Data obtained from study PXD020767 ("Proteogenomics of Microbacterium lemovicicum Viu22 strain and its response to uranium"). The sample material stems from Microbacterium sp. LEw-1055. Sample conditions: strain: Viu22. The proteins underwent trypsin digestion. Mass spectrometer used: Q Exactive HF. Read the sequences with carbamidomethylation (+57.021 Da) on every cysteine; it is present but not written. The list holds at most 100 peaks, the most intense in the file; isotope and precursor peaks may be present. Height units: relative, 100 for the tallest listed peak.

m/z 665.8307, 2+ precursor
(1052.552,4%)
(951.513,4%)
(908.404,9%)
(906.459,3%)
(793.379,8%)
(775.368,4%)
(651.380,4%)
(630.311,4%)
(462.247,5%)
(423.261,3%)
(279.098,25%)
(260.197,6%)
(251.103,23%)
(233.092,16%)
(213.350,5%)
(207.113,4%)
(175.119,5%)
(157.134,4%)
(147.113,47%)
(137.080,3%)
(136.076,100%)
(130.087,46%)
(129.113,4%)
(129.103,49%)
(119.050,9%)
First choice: YDTGDKLDYIK (prob. 0.99)
Modified residues: none; Chemical formula: C60H91N13O21; Precursor error: +1.2 ppm; Share of listed intensity explained: 85%; Precursor neutral mass: 1329.647 Da; Residues the ladder does not order: Y1-D2, G4-K6
Fragment annotation:
imm Y 136.076
y1-H2O 129.103
y1 147.113
y1-NH3 130.087
b2 279.098
a2 251.103
b8 908.404
b7 793.379
y2 260.197
y8 951.513
y9 1052.552
b7-H2O 775.368
y5 651.380
imm Y iso1 137.080
y3 423.261